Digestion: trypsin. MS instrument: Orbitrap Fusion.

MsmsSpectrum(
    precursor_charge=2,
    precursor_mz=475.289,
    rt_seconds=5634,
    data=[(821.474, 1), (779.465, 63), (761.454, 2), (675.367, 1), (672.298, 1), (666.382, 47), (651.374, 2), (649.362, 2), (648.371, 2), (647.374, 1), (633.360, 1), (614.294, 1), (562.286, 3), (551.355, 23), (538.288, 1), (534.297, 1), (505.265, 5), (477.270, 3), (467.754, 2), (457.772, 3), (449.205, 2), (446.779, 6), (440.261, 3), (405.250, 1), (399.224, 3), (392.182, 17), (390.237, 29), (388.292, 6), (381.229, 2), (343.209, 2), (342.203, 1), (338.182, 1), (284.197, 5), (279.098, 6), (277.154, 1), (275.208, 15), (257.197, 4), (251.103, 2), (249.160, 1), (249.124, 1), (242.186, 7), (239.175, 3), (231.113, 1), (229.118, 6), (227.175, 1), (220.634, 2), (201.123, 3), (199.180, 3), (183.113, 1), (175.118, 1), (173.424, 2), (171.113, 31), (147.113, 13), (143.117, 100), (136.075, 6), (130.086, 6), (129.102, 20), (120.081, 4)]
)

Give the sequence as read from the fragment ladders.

The uncharged mass of the precursor at m/z 475.289 (2+) is 948.563 Da.

Here is the y series, read from the C-terminus and starting from water plus a proton (19.018):
y1 147.113: +128.095 = K
y2 275.208: +128.095 = K
y3 388.292: +113.084 = L/I
y4 551.355: +163.063 = Y
y5 666.382: +115.027 = D
y6 779.465: +113.083 = L/I
MH+ - last y ion: 170.11 = a gap consistent with A + V, or G + L/I

The b ladder begins at 1.007 (a proton) and is read from the N-terminus:
b2 171.113: +170.106 = a gap consistent with A + V, or G + L/I
b3 284.197: +113.084 = L/I
b4 399.224: +115.027 = D
b5 562.286: +163.062 = Y
b6 675.367: +113.081 = L/I
Beyond the last b ion, up to the whole peptide (MH+, less water): 256.19 = a gap consistent with K + K

The steps fix [gap 170.106]LDYLKK, where a mass stands for residues that they leave open. Mass does not tell L from I, so L stands for either.

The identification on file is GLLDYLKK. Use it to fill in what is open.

170.106 Da is GL, whose residues add up to 170.106.
Whole peptide: calculated 948.564 Da, measured 948.563.

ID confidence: 99%
Assigned peaks:
mz,ion
129.102,y1-H2O
130.086,y1-NH3
136.075,imm. Y
143.117,a2
147.113,y1
171.113,b2
199.180,internal LL-CO
201.123,internal LD-CO
227.175,internal LL
229.118,internal LD
242.186,internal LK
249.160,internal YL-CO
251.103,internal DY-CO
257.197,y2-H2O
275.208,y2
277.154,internal YL
279.098,internal DY
284.197,b3
342.203,internal LLD
381.229,y6-H2O^2+
388.292,y3
390.237,y6^2+
392.182,internal LDY
399.224,b4
405.250,internal YLK
446.779,y7^2+
505.265,internal LLDY
551.355,y4
562.286,b5
647.374,a6
648.371,y5-H2O
649.362,y5-NH3
666.382,y5
675.367,b6
761.454,y6-H2O
779.465,y6